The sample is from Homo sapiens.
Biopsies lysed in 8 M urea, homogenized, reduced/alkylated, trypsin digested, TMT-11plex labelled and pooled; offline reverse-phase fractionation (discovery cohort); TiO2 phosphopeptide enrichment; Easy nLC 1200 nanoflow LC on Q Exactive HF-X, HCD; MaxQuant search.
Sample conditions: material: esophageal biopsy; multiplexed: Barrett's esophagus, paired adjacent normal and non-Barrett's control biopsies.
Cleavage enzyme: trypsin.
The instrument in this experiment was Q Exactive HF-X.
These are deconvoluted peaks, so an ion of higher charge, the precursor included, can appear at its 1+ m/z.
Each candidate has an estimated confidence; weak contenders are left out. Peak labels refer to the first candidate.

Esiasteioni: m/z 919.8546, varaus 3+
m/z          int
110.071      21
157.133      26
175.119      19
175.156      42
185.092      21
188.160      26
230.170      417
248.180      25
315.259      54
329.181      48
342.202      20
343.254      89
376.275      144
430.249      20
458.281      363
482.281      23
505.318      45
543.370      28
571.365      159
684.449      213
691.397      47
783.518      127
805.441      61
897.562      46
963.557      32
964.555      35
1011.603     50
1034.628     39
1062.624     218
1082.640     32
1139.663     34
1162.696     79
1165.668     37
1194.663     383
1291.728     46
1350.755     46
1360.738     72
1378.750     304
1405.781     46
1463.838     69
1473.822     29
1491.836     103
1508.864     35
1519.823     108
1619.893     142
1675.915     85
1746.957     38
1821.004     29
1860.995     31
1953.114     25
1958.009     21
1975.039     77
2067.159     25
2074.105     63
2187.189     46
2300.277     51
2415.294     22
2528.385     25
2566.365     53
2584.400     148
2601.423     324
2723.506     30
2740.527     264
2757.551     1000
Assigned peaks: 376.275 (y1 +K(tmt)); 505.318 (y2 +E); 691.397 (y3 +W); 805.441 (y4 +N); 1162.696 (y5 +K(tmt)); 1405.781 (y7 +NE); 1519.823 (y8 +N); 1675.915 (y10 +GV); 1746.957 (y11 +A); 1860.995 (y12 +N); 1975.039 (y13 +N); 2074.105 (y14 +V); 2187.189 (y15 +L); 2300.277 (y16 +I); 2415.294 (y17 +D); 343.254 (b1 +(tmt)-L); 458.281 (b2 +D); 571.365 (b3 +I); 684.449 (b4 +L); 783.518 (b5 +V); 897.562 (b6 +N); 1011.603 (b7 +N); 1082.640 (b8 +A); 1139.663 (b9 +G); 1953.114 (b14); 2067.159 (b15 +N); 1958.009 (y13-NH3); 315.259 (a1); 543.370 (a3); 2757.551 (parent); 342.202 (int DIL); 230.170 (whole tag)
Assignment: (tmt)-LDILVNNAGVNNEK(tmt)NWEK(tmt) [confident, 99%]
Calculated mass: 2756.5430 Da | Backbone bonds with an ion: 16 of 17 | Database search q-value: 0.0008 | Protein match: 15-hydroxyprostaglandin dehydrogenase [NAD(+)] (HPGD, P15428) | Neutral mass: 2756.542 Da